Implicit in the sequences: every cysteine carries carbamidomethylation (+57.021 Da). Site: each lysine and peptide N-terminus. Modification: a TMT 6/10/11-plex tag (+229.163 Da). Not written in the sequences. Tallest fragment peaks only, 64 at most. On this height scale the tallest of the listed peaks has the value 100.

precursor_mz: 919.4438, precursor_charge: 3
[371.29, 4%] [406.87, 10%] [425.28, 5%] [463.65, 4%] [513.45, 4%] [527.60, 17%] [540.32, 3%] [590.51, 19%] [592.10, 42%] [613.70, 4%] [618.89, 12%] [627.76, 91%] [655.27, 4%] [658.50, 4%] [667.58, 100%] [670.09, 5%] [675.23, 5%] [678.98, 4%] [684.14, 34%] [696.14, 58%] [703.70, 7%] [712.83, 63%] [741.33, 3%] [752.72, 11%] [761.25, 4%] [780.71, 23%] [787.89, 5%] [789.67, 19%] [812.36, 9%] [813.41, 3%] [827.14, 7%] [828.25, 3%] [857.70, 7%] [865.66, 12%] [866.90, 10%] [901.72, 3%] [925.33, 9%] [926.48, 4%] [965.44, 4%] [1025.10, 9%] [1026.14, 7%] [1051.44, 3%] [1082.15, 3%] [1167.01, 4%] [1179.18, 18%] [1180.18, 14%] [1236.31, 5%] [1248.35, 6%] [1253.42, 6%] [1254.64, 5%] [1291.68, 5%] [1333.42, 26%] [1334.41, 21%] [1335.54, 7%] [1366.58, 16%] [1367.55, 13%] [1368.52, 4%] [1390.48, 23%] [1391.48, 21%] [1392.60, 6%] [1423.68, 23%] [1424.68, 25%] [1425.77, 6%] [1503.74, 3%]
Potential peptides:
#1 THCLALQEALGPGPGPTGDDDYSR [high]
PTMs: only the fixed ones
Formula: C114[13C]4H183N32[15N]O41S
Precursor error: +0.8 ppm
Bond coverage: 13 of 23
Observed mass: 2755.310 Da
Residues whose order the peaks leave open: T1-L4, P14-T17, G18-D19, D20-S23
Annotation: b4++ (371.29) | b5++ (406.87) | b7++ (527.60) | b8++ (592.10) | y12++ (618.89) | b9++ (627.76) | y5 (655.27) | y13++ (667.58) | b10++ (684.14) | y14++ (696.14) | b11++ (712.83) | b4 (741.33) | y15++ (752.72) | b13-H2O++ or b13-NH3++ (780.71) | y16++ (787.89) | b13++ (789.67) | b5 (812.36) | b5 isotope (813.41) | y7 (827.14) | y7 isotope (828.25) | b6 (925.33) | b6 isotope (926.48) | b17++ (965.44) | b19++ (1051.44) | y12 (1236.31) | b9 (1253.42) | b23++ (1291.68) | y13 (1333.42) | y13 isotope (1334.41) | b10 (1366.58) | b10 isotope (1367.55) | y14 (1390.48) | y14 isotope (1391.48) | b11 (1423.68) | b11 isotope (1424.68)

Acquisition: Species sampled: Homo sapiens. Sample conditions: run type: fraction series; material: hiPSC-derived pancreatic endocrine cells and adult pancreatic islets (mixed in TMT pool); extract: basic pH reversed-phase peptide fraction. Digestion: trypsin. Acquired on Orbitrap Fusion with CID. Fragment masses are of low resolution, good to about 0.5 m/z.